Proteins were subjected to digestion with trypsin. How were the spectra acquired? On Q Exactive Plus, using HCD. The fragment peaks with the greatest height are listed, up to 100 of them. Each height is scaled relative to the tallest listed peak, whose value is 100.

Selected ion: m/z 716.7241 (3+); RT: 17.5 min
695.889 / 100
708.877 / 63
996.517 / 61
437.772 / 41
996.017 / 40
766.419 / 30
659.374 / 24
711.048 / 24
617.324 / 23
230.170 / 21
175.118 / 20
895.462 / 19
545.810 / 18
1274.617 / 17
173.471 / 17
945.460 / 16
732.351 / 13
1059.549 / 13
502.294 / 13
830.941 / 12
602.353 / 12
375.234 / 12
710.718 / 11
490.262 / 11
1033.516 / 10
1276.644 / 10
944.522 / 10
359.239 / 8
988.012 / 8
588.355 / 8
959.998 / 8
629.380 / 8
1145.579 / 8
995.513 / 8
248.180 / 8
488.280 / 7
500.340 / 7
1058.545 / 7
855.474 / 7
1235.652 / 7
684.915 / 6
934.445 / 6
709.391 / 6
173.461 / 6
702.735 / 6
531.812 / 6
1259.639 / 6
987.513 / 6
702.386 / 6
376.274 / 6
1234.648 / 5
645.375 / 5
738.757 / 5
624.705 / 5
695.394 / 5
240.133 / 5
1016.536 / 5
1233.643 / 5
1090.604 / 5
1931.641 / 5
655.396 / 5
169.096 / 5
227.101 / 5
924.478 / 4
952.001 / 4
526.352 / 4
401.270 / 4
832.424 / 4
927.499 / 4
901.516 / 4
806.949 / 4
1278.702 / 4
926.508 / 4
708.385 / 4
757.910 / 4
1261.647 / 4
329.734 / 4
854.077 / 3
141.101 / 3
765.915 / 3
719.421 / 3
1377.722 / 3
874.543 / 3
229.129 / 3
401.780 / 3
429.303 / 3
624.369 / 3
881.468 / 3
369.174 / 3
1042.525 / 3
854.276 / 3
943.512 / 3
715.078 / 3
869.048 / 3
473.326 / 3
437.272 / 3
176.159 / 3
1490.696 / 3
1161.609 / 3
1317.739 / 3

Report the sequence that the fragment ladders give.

Neutral precursor mass: 2147.150 Da, from m/z 716.7241 at charge 3+.

Start at 19.018 (water plus a proton) and follow the y series from the C-terminus:
y1 175.118: +156.100 = R
y3 359.239: +184.121 = perhaps A + L/I (order unknown)
y4 488.280: +129.041 = E
y5 617.324: +129.044 = E
y6 732.351: +115.027 = D
y8 945.460: +213.109 = perhaps G + R, or N + V (order unknown)
y9 1058.545: +113.085 = L/I
y10 1145.579: +87.034 = S
y11 1274.617: +129.038 = E
y13 1490.696: +216.079 = perhaps D + T, or E + S (order unknown)
Taking the last y ion from MH+ leaves 657.46 = perhaps A + K(+229.16), after taking off the terminal +229.16 (order unknown)

Starting from a proton (1.007), the b series reads from the N-terminus:
b 874.543: +873.536 = a stretch of undetermined residues
b 1090.604: +216.061 = perhaps D + T, or E + S (order unknown)
b 1317.739: +227.135 = perhaps A + R, or L/I + N, or Q + V (order unknown)

Joining the ladders at b 1317.739 and y 945.460: 114.03 = N
Joining the ladders at b 1317.739 and y 732.351: 99.08 = V

From these steps alone: [gap 657.46][gap 216.079]ESLNVDEE[gap 184.121]R. Any L could be I.

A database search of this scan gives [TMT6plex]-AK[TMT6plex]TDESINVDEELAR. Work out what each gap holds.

657.46 = [TMT6plex]-AK[TMT6plex] (calculated 657.458)
216.079 = TD (calculated 216.075)
184.121 = LA (calculated 184.121)
The peptide's calculated mass is 2147.148 Da.

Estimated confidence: 99%
Ion assignments: 175.118 is y1, 229.129 is y2-NH3, 230.170 is cleaved tag, 329.734 is b2++, 359.239 is y3, 437.772 is b4++, 488.280 is y4, 502.294 is b5++, 545.810 is b6++, 602.353 is b7++, 617.324 is y5, 659.374 is b8++, 710.718 is precursor-H2O+++, 711.048 is precursor-NH3+++, 732.351 is y6, 757.910 is b10-NH3++, 766.419 is b10++, 830.941 is b11++, 874.543 is b4, 895.462 is b12++, 924.478 is y14++, 945.460 is y8, 952.001 is b13++, 987.513 is b14++, 988.012 is b14++ isotope, 1058.545 is y9, 1090.604 is b6, 1145.579 is y10, 1274.617 is y11, 1317.739 is b8, 1490.696 is y13